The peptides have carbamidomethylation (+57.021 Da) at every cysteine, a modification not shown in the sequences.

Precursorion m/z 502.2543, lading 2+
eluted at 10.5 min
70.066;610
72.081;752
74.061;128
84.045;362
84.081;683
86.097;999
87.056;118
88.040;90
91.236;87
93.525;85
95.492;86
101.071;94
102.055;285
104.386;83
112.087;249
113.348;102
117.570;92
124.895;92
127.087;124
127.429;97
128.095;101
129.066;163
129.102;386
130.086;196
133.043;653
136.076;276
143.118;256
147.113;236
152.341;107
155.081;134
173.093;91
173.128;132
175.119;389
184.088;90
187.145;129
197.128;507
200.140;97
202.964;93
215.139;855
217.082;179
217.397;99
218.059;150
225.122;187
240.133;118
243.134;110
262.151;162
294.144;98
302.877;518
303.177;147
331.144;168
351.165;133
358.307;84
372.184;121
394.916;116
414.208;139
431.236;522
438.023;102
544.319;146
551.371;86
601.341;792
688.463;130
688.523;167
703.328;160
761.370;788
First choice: EICGIQQR
Confidence: secure, 99%
Close rivals: nothing close
Monoisotopic mass: 1002.4917 Da
Matched intensity: 44%
Bonds covered: 6 of 7
Source protein: Obscurin (Obscn, A2AAJ9)
Protein's organism: Mus musculus
Measured neutral mass: 1002.494 Da
Annotation:
70.066;610 (?)
72.081;752 (?)
74.061;128 (?)
84.045;362 (imm(E-H2O))
84.081;683 (?)
86.097;999 (imm(L/I))
87.056;118 (?)
88.040;90 (?)
91.236;87 (?)
93.525;85 (?)
95.492;86 (?)
101.071;94 (imm(Q))
102.055;285 (a1)
104.386;83 (?)
112.087;249 (imm(R-NH3))
113.348;102 (?)
117.570;92 (?)
124.895;92 (?)
127.087;124 (?)
127.429;97 (?)
128.095;101 (?)
129.066;163 (?)
129.102;386 (?)
130.086;196 (?)
133.043;653 (imm(C(cam)))
136.076;276 (?)
143.118;256 (?)
147.113;236 (?)
152.341;107 (?)
155.081;134 (?)
173.093;91 (?)
173.128;132 (?)
175.119;389 (y1)
184.088;90 (?)
187.145;129 (?)
197.128;507 (?)
200.140;97 (?)
202.964;93 (?)
215.139;855 (a2)
217.082;179 (?)
217.397;99 (?)
218.059;150 (?)
225.122;187 (b2-H2O)
240.133;118 (?)
243.134;110 (b2)
262.151;162 (?)
294.144;98 (?)
302.877;518 (?)
303.177;147 (y2)
331.144;168 (internal ICG)
351.165;133 (?)
358.307;84 (?)
372.184;121 (?)
394.916;116 (?)
414.208;139 (y3-NH3)
431.236;522 (y3)
438.023;102 (?)
544.319;146 (y4)
551.371;86 (?)
601.341;792 (y5)
688.463;130 (?)
688.523;167 (?)
703.328;160 (?)
761.370;788 (y6)

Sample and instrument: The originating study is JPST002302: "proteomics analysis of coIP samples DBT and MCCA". Sample origin: Mus musculus. Recorded for this sample: treatment: IgG control pull-down. The enzyme used for digestion was trypsin. Run on Q Exactive, fragmented with HCD.